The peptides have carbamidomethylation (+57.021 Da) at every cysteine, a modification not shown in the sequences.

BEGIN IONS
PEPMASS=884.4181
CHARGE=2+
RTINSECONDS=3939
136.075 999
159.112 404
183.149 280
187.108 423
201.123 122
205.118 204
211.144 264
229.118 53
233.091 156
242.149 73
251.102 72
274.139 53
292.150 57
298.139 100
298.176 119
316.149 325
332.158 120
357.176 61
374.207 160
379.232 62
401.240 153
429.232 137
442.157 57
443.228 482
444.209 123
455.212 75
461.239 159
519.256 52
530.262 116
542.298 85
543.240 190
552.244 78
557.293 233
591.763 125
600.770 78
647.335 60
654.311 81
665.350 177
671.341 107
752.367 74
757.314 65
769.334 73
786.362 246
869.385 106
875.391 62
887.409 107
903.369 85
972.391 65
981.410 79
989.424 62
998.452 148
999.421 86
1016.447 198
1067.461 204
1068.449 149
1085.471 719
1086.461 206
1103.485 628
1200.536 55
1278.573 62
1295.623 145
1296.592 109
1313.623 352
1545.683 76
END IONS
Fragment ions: 205.12 y(2), 292.15 y(3), 455.21 y(4), 665.35 y(6), 201.12 b(2), 316.15 b(3), 429.23 b(4), 557.29 b(5), 671.34 b(6), 786.36 b(7), 887.41 b(8), 1016.45 b(9), 1103.49 b(10), 1200.54 b(11), 1313.62 b(12), 187.11 y(2)-H2O, 274.14 y(3)-H2O, 647.34 y(6)-H2O, 298.14 b(3)-H2O, 654.31 b(6)-NH3, 769.33 b(7)-NH3, 999.42 b(9)-NH3, 1085.47 b(10)-H2O, 1086.46 b(10)-NH3, 1296.59 b(12)-NH3, 401.24 a(4), 183.15 internal-PL-CO, 211.14 internal-PL, 229.12 internal-DL, 233.09 internal-YS-H2O, 242.15 internal-LQ, 251.10 internal-YS, 298.18 internal-SPL, 357.18 internal-DLQ, 374.21 internal-PLY, 444.21 internal-SDLQ, 461.24 internal-SPLY, 136.08 Imm-Y
Ranked matches:
* LSDLQNDTESPLYSVS: 0.99
PTMs: none
Share of listed intensity explained: 70%
Cleavages seen: 13 of 15
Protein match: RNA helicase (SMACR_03227, A0A8S8ZZ79)
Position in protein: 59-74
Specificity: one end was not made by the enzyme
Residues the ladder does not order: L1-S2, V15-S16

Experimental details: Sample species: Sordaria macrospora. The sample: strain: R19027 (wild type); genotype: wild type; genome: PRJNA391581; material: mycelium; time: 7 days; medium: BMM liquid medium; method: trypsin digestion, pH 8. Proteolysis was carried out with trypsin.